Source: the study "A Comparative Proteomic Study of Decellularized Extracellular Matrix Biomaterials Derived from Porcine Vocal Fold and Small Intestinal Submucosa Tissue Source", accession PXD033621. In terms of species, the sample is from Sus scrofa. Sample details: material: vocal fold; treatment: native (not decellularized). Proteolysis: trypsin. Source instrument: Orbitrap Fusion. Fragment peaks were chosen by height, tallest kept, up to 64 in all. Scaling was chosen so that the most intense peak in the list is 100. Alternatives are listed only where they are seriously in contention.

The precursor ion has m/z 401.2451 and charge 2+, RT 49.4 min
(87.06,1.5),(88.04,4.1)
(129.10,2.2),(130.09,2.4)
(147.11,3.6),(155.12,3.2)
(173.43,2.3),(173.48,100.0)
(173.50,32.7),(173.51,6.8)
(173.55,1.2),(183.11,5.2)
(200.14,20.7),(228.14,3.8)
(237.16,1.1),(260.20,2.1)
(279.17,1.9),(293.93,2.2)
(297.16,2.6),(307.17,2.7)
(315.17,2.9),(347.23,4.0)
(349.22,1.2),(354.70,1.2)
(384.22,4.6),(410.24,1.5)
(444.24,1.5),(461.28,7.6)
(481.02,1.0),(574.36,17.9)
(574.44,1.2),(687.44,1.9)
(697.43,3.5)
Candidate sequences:
* NLLNSLK 50%
* NILNSLK 50%
Leucine and isoleucine cannot be told apart here.
Precursor neutral mass: 800.476 Da
Assigned peaks (top candidate):
m/z 87.06: a1
m/z 129.10: y1-H2O
m/z 130.09: y1-NH3
m/z 147.11: y1
m/z 200.14: a2
m/z 228.14: b2
m/z 260.20: y2
m/z 279.17: y5-NH3^2
m/z 297.16: int. LNS-H2O
m/z 315.17: int. LNS
m/z 347.23: y3
m/z 444.24: y4-NH3
m/z 461.28: y4
m/z 574.36: y5
m/z 687.44: y6